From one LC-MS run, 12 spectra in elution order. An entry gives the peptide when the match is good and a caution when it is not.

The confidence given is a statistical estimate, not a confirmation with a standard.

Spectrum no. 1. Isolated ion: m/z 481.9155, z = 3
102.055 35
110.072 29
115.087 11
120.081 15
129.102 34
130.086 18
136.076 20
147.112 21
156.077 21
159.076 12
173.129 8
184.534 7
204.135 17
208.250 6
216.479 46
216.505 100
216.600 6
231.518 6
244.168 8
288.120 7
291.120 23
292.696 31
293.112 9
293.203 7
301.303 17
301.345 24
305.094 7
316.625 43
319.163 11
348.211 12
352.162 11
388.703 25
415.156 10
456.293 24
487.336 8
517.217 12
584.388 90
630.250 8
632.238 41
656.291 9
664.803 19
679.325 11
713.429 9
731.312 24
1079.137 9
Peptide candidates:
1. HH(+15.99)PEDVEPALRK: 40%
2. H(+15.99)HPEDVEPALRK: 30%
3. none of these: 30%
Annotated peaks (best match): 147.11 y1 | 487.34 y4 | 244.17 y4++ | 584.39 y5 | 292.70 y5++ | 713.43 y6 | 291.12 b2 | 517.22 b4 | 632.24 b5 | 316.63 b5++ | 731.31 b6 | 129.10 y1-H2O | 130.09 y1-NH3 | 348.21 y6-H2O++ | 102.06 imm. E | 110.07 imm. H

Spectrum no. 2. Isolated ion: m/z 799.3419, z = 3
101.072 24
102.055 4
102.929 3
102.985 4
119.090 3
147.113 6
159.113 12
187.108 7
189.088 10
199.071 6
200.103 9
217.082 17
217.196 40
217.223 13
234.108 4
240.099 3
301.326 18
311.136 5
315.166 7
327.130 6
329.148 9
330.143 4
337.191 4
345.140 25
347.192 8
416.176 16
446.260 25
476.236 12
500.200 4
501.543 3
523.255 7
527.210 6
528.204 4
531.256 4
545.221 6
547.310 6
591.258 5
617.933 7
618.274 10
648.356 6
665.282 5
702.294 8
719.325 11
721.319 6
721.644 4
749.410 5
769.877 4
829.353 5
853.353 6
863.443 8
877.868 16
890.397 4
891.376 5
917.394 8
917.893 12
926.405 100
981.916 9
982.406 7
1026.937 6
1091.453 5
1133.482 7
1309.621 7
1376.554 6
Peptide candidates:
1. SEQAEPPAAADTHEAGDQN(+0.98)EAEK: 98%
Annotated peaks: 147.11 y1 | 347.19 y3 | 476.24 y4 | 591.26 y5 | 719.33 y6 | 891.38 y8 | 1091.45 y10 | 665.28 y12++ | 829.35 y16++ | 877.87 y17++ | 926.41 y18++ | 217.08 b2 | 345.14 b3 | 416.18 b4 | 545.22 b5 | 702.29 y6-NH3 | 917.39 y18-H2O++ | 917.89 y18-NH3++ | 981.92 y19-H2O++ | 982.41 y19-NH3++ | 199.07 b2-H2O | 327.13 b3-H2O | 527.21 b5-H2O | 528.20 b5-NH3 | 721.32 b7-H2O | 189.09 a2 | 200.10 internal-QA | 311.14 internal-EQA-H2O | 329.15 internal-EQA | 523.26 internal-PPAAAD | 101.07 imm. Q | 102.06 imm. E

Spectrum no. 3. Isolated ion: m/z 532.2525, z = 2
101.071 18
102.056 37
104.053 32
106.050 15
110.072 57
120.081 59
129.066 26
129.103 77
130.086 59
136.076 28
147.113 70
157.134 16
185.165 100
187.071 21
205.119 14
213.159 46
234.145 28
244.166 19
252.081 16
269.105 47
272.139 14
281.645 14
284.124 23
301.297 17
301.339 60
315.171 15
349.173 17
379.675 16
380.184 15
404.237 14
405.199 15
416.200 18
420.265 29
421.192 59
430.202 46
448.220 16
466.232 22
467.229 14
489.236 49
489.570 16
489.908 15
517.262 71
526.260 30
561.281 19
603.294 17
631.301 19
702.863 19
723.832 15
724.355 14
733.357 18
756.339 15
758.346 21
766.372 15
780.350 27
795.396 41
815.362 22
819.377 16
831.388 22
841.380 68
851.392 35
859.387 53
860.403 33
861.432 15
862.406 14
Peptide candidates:
1. MHARDFTVS: 95%
Annotated peaks: 106.05 y1 | 205.12 y2 | 724.36 y6 | 795.40 y7 | 269.11 b2 | 758.35 b6 | 379.68 b6++ | 859.39 b7 | 430.20 b7++ | 841.38 b7-H2O | 421.19 b7-H2O++ | 831.39 a7 | 104.05 imm. M | 110.07 imm. H | 120.08 imm. F

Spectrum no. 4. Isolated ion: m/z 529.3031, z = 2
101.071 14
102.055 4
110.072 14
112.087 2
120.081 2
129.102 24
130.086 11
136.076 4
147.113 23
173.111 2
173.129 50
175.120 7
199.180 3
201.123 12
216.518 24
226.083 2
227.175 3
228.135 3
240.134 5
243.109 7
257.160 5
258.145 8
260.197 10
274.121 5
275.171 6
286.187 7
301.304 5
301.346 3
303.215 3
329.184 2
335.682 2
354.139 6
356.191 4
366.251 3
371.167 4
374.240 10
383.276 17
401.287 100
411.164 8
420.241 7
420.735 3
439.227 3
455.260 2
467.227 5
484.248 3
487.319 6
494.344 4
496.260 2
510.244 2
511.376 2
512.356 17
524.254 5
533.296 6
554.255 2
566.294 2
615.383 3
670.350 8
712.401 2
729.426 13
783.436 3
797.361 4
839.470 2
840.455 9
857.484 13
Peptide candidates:
1. SLQNQIVQK: 99%
Annotated peaks: 147.11 y1 | 275.17 y2 | 374.24 y3 | 487.32 y4 | 615.38 y5 | 729.43 y6 | 857.48 y7 | 201.12 b2 | 329.18 b3 | 783.44 b7 | 129.10 y1-H2O | 130.09 y1-NH3 | 257.16 y2-H2O | 258.15 y2-NH3 | 712.40 y6-NH3 | 840.46 y7-NH3 | 420.74 y7-NH3++ | 554.26 b5-NH3 | 173.13 a2 | 356.19 internal-LQN | 371.17 internal-QNQ | 455.26 internal-NQIV | 484.25 internal-LQNQ | 101.07 imm. Q

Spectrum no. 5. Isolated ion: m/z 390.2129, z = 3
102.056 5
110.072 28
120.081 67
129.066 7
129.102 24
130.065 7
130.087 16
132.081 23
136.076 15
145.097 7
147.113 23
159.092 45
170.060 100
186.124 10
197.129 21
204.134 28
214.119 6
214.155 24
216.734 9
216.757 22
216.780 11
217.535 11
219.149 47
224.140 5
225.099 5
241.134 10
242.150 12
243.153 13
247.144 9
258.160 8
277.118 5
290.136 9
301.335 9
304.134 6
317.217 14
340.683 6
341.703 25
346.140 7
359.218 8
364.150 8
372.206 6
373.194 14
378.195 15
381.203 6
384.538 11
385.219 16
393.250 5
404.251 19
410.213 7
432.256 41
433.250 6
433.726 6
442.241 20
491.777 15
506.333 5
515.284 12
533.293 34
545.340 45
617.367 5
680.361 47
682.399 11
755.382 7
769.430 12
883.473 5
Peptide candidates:
1. WVNSHLARVS: 99%
Annotated peaks: 432.26 y4 | 545.34 y5 | 682.40 y6 | 341.70 y6++ | 769.43 y7 | 385.22 y7++ | 883.47 y8 | 442.24 y8++ | 491.78 y9++ | 433.73 y8-NH3++ | 304.13 b5-NH3++ | 258.16 a2 | 372.21 a3 | 384.54 p-NH3+++ | 110.07 imm. H | 159.09 imm. W

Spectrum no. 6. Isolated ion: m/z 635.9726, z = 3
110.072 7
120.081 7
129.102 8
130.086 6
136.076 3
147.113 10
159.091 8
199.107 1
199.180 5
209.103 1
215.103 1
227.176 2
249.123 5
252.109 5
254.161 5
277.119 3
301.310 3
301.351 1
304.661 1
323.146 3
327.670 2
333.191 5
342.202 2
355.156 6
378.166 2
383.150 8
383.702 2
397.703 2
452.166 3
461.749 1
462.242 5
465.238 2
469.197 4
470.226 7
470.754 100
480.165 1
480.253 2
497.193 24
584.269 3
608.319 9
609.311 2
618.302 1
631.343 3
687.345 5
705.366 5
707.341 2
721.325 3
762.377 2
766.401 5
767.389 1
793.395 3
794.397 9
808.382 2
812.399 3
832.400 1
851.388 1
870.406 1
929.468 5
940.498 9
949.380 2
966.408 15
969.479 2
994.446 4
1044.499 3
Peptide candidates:
1. ACAHNPTGVDPRPEQWK: 90%
Annotated peaks: 147.11 y1 | 333.19 y2 | 687.35 y5 | 940.50 y7 | 470.75 y7++ | 705.37 y12++ | 762.38 y13++ | 383.15 b4 | 497.19 b5 | 851.39 b9 | 966.41 b10 | 129.10 y1-H2O | 130.09 y1-NH3 | 461.75 y7-H2O++ | 462.24 y7-NH3++ | 480.17 b5-NH3 | 949.38 b10-NH3 | 355.16 a4 | 469.20 a5 | 199.11 internal-PT | 209.10 internal-AH | 215.10 internal-VD | 252.11 internal-HN | 254.16 internal-PR | 323.15 internal-AHN | 470.23 internal-PTGVD | 480.25 internal-PRPE | 608.32 internal-PRPEQ | 794.40 internal-PRPEQW | 110.07 imm. H | 159.09 imm. W

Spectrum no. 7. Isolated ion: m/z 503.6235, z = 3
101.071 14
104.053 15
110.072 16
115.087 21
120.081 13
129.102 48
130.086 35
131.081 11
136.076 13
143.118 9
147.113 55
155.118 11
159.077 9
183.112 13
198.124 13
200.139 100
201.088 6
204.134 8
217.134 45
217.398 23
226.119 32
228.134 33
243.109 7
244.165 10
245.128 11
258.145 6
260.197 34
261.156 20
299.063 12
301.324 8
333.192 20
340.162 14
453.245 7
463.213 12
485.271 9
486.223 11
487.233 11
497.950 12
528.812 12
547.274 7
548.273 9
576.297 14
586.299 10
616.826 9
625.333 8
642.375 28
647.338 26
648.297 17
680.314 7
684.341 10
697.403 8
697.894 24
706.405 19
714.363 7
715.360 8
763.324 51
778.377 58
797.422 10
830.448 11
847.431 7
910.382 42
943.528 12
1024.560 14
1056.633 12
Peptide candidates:
1. PQNLLINRNGELK: 99%
Annotated peaks: 147.11 y1 | 260.20 y2 | 830.45 y7 | 943.53 y8 | 528.81 y9++ | 642.38 y11++ | 706.41 y12++ | 226.12 b2 | 340.16 b3 | 453.25 b4 | 625.33 b11++ | 129.10 y1-H2O | 130.09 y1-NH3 | 697.40 y12-H2O++ | 697.89 y12-NH3++ | 616.83 b11-NH3++ | 198.12 a2 | 497.95 p-NH3+++ | 101.07 imm. Q

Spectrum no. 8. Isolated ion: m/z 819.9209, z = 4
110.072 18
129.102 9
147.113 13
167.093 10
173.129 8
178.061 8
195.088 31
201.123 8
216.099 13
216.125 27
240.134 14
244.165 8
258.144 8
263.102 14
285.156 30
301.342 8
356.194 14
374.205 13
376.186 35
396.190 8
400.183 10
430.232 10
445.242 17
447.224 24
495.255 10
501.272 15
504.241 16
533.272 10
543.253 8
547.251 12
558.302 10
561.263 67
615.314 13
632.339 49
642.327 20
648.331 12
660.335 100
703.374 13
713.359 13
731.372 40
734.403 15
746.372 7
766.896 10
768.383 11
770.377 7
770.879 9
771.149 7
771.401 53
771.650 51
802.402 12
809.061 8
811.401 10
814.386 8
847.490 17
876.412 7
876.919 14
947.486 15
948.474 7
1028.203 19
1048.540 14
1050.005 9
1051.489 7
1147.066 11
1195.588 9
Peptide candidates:
1. GHPGPHSPMLDLDNDVRPSVLGHLSQTASLK at M+1: 35%
2. none of these: 65%
Annotated peaks: 147.11 y1 | 734.40 y7 | 847.49 y8 | 771.15 y29++++ | 195.09 b2 | 129.10 y1-H2O | 201.12 y4-NH3++ | 167.09 a2 | 110.07 imm. H | 771.40 y29++++ 13C | 771.65 y29++++ 13C2

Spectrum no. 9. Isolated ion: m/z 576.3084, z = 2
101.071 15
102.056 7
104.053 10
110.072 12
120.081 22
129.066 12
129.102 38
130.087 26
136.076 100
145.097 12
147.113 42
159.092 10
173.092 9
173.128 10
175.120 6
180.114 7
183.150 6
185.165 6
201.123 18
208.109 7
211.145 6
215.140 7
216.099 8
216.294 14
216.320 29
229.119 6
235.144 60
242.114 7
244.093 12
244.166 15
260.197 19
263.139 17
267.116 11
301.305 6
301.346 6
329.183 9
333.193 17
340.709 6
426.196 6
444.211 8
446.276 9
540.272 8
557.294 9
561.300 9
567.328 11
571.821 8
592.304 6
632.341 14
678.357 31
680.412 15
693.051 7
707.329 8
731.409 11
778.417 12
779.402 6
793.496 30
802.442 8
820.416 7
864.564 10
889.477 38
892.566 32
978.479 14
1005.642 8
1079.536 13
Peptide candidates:
1. VYSAVADLWK: 99%
Annotated peaks: 147.11 y1 | 333.19 y2 | 446.28 y3 | 561.30 y4 | 632.34 y5 | 731.41 y6 | 802.44 y7 | 889.48 y8 | 263.14 b2 | 129.10 y1-H2O | 130.09 y1-NH3 | 235.14 a2 | 329.18 internal-SAVA | 136.08 imm. Y | 159.09 imm. W

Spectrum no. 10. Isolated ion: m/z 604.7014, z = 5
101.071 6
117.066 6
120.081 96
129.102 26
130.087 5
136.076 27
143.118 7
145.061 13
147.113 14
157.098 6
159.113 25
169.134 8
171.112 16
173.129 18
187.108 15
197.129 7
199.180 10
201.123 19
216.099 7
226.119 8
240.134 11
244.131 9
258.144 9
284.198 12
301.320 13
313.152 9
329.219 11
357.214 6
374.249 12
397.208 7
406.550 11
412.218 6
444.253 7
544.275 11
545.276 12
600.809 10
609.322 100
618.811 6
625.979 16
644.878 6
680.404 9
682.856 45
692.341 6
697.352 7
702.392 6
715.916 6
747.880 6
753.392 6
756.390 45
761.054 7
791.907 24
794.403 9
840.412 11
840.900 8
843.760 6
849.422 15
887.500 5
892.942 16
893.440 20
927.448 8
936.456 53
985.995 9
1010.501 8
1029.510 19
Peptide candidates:
1. SGAQFFTLEGRHPDRSVLPDTYFSYK at M+1: 60%
2. none of these: 40%
Annotated peaks: 147.11 y1 | 397.21 y3 | 544.28 y4 | 794.40 y20+++ | 145.06 b2 | 216.10 b3 | 129.10 y1-H2O | 130.09 y1-NH3 | 1010.50 y17-H2O++ | 117.07 a2 | 101.07 imm. Q | 120.08 imm. F | 136.08 imm. Y | 545.28 y4 13C

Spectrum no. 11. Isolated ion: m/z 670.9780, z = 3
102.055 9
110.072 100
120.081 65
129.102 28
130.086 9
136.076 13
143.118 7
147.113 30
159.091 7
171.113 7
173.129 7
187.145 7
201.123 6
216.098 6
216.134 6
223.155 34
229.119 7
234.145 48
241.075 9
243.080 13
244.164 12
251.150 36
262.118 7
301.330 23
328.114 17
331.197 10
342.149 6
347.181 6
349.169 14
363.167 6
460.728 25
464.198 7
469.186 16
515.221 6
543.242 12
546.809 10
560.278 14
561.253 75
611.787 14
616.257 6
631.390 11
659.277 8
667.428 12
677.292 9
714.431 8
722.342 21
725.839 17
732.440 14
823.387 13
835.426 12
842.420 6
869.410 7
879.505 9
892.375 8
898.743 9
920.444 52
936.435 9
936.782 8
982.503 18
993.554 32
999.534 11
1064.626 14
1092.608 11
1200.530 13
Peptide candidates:
1. HLNEIDLFHCIDPN(+0.98)DSK: 99%
Annotated peaks: 147.11 y1 | 234.15 y2 | 349.17 y3 | 464.20 y4 | 561.25 y5 | 892.38 y8 | 515.22 y9++ | 251.15 b2 | 722.34 b6 | 835.43 b7 | 982.50 b8 | 560.28 b9++ | 611.79 b10++ | 725.84 b12++ | 129.10 y1-H2O | 130.09 y1-NH3 | 216.13 y2-H2O | 543.24 y5-H2O | 347.18 b3-H2O | 223.16 a2 | 201.12 internal-ID-CO | 229.12 internal-ID | 241.08 internal-HC | 328.11 internal-DPN(+0.98) | 469.19 internal-HCID | 102.06 imm. E | 110.07 imm. H | 120.08 imm. F

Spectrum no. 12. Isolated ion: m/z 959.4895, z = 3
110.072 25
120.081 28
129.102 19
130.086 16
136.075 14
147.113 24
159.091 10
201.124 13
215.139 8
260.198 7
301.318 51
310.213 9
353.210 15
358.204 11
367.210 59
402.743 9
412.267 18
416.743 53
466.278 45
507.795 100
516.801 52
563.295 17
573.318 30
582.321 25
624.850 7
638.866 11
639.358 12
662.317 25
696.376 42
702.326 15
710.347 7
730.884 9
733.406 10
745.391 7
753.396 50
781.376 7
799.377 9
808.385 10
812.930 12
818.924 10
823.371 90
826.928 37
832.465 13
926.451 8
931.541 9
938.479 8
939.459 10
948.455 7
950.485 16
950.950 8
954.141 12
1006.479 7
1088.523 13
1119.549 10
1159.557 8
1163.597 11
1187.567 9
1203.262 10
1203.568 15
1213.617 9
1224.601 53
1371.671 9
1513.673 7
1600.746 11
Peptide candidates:
1. RAALPSHVVTMLDNFPTNLHPMSQLS: 90%
Annotated peaks: 662.32 y6 | 799.38 y7 | 1224.60 y11 | 1371.67 y12 | 1600.75 y14 | 412.27 b4 | 733.41 b7 | 367.21 b7++ | 416.74 b8++ | 931.54 b9 | 466.28 b9++ | 516.80 b10++ | 582.32 b11++ | 638.87 b12++ | 696.38 b13++ | 753.40 b14++ | 826.93 b15++ | 201.12 y2-H2O | 781.38 y7-H2O | 358.20 b7-H2O++ | 507.80 b10-H2O++ | 573.32 b11-H2O++ | 1213.62 b22-NH3++ | 563.30 internal-PTNLH | 110.07 imm. H | 120.08 imm. F

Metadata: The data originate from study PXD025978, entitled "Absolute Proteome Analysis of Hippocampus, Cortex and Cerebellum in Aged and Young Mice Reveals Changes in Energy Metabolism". The sample was sourced from Mus musculus. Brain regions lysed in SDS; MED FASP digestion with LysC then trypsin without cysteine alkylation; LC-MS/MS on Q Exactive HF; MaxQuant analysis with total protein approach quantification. Sample conditions: strain: C57BL/10J; extract: SDS lysate, MED FASP LysC and trypsin digest. The proteins had been digested by trypsin. The fragmentation method was HCD, and the measurements were made on Q Exactive HF.